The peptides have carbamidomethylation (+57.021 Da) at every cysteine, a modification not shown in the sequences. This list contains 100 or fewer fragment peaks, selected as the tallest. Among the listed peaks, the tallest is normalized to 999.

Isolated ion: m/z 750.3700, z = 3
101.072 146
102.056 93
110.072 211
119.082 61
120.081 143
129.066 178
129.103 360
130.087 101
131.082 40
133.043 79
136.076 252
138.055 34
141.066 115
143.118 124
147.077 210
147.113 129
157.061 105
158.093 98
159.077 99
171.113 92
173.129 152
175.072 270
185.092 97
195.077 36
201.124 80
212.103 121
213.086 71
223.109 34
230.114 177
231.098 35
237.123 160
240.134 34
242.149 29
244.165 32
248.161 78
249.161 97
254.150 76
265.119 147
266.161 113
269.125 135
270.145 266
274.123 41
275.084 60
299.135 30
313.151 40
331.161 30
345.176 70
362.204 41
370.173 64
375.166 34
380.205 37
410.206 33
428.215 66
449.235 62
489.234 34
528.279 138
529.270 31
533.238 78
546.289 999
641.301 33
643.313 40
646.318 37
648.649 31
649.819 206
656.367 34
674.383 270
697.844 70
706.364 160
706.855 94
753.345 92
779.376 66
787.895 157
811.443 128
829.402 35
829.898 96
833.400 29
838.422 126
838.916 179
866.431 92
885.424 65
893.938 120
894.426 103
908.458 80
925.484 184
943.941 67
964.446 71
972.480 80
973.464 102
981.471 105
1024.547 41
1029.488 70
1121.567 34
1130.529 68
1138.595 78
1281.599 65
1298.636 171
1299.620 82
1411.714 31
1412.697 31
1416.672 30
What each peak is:
imm Q	101.072
imm H	110.072
y_1-H2O	129.103
y_1-NH3	130.087
internal GT-CO	131.082
imm C(cam)	133.043
imm Y	136.076
internal GT-H2O	141.066
internal LG-CO	143.118
a_2	147.077
y_1	147.113
b_2-H2O	157.061
internal GT	159.077
internal LG	171.113
internal SL-CO	173.129
b_2	175.072
internal PS	185.092
internal SL	201.124
internal TQ-H2O	212.103
internal TQ	230.114
internal TY-CO	237.123
y_2	248.161
internal TY	265.119
internal HK	266.161
b_3-H2O	270.145
internal IC	274.123
internal CN	275.084
internal PSN	299.135
internal TQT-H2O	313.151
internal TQT	331.161
b_4	345.176
y_3	362.204
internal NHK	380.205
b_5-H2O	428.215
y_4	449.235
y_5-H2O	528.279
y_5-NH3	529.270
y_5	546.289
y_11-NH3²⁺	641.301
y_11²⁺	649.819
y_6-H2O	656.367
y_6	674.383
y_12-NH3²⁺	697.844
y_12²⁺	706.364
y_13-NH3²⁺	779.376
y_13²⁺	787.895
y_7	811.443
y_14-H2O²⁺	829.402
y_14-NH3²⁺	829.898
y_14²⁺	838.422
y_15-NH3²⁺	893.938
y_8-NH3	908.458
y_8	925.484
y_17-H2O²⁺	972.480
y_17²⁺	981.471
y_9	1024.547
y_10-NH3	1121.567
y_10	1138.595
y_11-NH3	1281.599
y_11	1298.636
y_12	1411.714
Candidates:
  SSLGTQTYICNVNHKPSNTK [0.99]
Mods: only the fixed ones
Elemental formula: C94H153N29O33S
Precursor mass error: -1.1 ppm
Bonds covered: 17 of 19
Observed mass: 2248.088 Da
Stretches of unproven order: T5-Q6

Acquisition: In terms of species, the sample is from Homo sapiens. Recorded for this sample: material: PBMC culture supernatant; treatment: inflammatory stimulation plus dexamethasone; method: Q Exactive LC-MS/MS. Frag. method: HCD.